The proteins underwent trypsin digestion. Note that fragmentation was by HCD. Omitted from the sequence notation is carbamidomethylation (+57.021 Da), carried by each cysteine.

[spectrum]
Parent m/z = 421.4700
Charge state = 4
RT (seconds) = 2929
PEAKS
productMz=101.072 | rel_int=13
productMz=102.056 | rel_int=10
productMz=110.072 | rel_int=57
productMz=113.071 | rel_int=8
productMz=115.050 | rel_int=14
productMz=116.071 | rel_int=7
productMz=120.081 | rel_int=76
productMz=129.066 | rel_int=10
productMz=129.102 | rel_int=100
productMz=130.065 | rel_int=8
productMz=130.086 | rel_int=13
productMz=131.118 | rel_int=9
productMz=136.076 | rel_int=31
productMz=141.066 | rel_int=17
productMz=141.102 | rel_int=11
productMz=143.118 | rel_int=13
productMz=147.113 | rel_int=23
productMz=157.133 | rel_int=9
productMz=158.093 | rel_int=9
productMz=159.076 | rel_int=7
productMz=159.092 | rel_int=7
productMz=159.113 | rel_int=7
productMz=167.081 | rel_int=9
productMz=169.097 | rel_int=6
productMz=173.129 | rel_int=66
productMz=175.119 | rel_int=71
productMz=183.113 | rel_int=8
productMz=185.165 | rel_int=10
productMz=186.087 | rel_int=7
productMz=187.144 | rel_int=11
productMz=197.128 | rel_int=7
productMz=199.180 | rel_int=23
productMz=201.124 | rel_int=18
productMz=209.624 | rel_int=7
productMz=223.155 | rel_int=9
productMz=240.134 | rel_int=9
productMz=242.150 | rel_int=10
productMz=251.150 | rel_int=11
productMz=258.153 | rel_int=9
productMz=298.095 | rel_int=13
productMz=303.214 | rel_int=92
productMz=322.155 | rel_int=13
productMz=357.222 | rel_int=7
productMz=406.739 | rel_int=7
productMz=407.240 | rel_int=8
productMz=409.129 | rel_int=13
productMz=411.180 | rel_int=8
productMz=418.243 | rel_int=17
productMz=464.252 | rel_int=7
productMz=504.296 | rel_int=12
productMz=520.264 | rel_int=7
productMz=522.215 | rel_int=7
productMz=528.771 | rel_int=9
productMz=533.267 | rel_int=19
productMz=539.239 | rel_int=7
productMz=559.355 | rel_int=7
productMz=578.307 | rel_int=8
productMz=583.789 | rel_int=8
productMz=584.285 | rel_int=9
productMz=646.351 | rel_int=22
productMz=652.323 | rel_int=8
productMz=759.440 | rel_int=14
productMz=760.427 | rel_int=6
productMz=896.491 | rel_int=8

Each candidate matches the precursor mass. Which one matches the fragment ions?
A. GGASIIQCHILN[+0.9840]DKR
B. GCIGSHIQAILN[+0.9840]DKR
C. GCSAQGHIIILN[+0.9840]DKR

Choice A, GGASIIQCHILN[+0.9840]DKR. Number of matched b and y ions: 11 for A, 7 for B and 7 for C.

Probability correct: 0.99
Interpreted peaks:
- Q immonium, 101.072
- H immonium, 110.072
- b2, 115.050
- a3, 158.093
- y1, 175.119
- b3, 186.087
- y3 2+, 209.624
- y2, 303.214
- internal-CHI, 411.180
- y3, 418.243
- y8 2+, 528.771
- y4, 533.267
- internal-IQCH, 539.239
- y9-H2O 2+, 583.789
- y9-NH3 2+, 584.285
- y5, 646.351
- y6, 759.440
- y7, 896.491